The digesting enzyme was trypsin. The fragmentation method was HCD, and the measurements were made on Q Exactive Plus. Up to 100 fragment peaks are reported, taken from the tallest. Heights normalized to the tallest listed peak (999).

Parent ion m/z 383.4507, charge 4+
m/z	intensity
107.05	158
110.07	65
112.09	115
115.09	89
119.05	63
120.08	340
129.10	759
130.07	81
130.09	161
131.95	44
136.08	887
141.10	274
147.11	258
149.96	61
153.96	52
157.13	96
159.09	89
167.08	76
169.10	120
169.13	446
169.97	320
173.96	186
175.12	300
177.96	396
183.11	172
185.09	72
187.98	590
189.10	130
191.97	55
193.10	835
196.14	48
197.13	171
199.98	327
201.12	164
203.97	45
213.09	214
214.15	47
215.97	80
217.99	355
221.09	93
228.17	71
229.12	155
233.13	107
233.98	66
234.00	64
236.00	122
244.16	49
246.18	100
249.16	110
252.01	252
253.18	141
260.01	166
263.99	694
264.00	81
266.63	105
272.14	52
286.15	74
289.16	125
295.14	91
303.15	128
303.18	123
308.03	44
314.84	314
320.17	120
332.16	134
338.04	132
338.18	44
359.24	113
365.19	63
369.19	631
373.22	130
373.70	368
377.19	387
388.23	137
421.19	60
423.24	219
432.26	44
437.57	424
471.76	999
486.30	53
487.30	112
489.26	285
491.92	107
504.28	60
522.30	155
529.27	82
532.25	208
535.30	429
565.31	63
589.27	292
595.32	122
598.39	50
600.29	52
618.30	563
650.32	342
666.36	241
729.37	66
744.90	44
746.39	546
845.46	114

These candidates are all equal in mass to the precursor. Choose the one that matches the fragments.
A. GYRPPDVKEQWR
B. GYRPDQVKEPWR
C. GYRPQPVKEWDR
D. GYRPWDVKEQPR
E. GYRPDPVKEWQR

Choice E, GYRPDPVKEWQR. Count of matched b and y ions: 14 for A, 11 for B, 7 for C, 7 for D and 18 for E.

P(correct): 0.99
Annotated peaks:
  471.76 y7++
  136.08 imm Y
  193.10 a2
  369.19 internal RPD
  618.30 y4
  746.39 y5
  437.57 y10+++
  377.19 b3
  373.70 y5++
  314.84 y7+++
  175.12 y1
  589.27 b5
  489.26 y3
  423.24 y6++
  532.25 internal YRPD
  189.10 b3++
  303.18 y2
  112.09 imm R-NH3
  845.46 y6
  491.92 y11+++
  221.09 b2
  295.14 b5++
  159.09 imm W
  529.27 y8++
  286.15 y2-NH3
  729.37 y5-NH3
  365.19 y5-NH3++
  600.29 y4-H2O